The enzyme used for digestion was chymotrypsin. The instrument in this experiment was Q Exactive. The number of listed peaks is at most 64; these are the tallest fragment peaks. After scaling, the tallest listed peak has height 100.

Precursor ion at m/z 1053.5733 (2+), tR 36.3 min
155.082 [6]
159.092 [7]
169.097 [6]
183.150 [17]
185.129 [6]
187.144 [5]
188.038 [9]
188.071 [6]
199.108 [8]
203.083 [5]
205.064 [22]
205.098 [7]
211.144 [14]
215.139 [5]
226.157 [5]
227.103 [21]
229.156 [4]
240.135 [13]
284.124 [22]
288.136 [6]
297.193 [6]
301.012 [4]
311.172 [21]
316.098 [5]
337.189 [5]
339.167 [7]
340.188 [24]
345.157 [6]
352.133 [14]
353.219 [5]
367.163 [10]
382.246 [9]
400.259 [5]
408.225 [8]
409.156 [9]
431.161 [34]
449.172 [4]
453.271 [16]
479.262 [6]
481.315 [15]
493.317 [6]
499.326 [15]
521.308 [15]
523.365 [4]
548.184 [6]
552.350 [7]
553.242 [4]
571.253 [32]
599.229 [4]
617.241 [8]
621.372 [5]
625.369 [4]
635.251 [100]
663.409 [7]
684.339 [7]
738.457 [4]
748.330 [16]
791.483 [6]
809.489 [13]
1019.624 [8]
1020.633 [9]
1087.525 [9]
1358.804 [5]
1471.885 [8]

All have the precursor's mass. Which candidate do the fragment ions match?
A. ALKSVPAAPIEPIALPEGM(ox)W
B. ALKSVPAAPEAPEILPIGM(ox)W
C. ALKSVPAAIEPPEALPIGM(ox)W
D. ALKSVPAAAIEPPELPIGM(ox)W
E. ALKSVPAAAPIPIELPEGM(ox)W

Which one? E, ALKSVPAAAPIPIELPEGM(ox)W. Tally of matched b and y ions: 11 for A, 7 for B, 7 for C, 8 for D and 14 for E.

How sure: almost certain, 99%
Ion assignments: {"imm(W)": 159.09, "b2": 185.13, "y1": 205.10, "int PAA": 240.14, "int PEG": 284.12, "y2-CH4SO": 288.14, "int PAAA": 311.17, "int PIE": 340.19, "y3-CH4SO": 345.16, "y2": 352.13, "int AAPI": 353.22, "b4-H2O": 382.25, "b4": 400.26, "int PAAAP": 408.23, "y3": 409.16, "int PEGM(ox)": 431.16, "int IPIE": 453.27, "b5-H2O": 481.32, "b5": 499.33, "int PAAAPI": 521.31, "y5-CH4SO": 571.25, "y5-H2O": 617.24, "y5": 635.25, "int PIPIEL": 663.41, "y6-CH4SO": 684.34, "b8": 738.46, "y6": 748.33, "b9-H2O": 791.48, "b9": 809.49, "b11": 1019.62, "b11+i": 1020.63, "y9": 1087.53, "b14": 1358.80, "b15": 1471.89}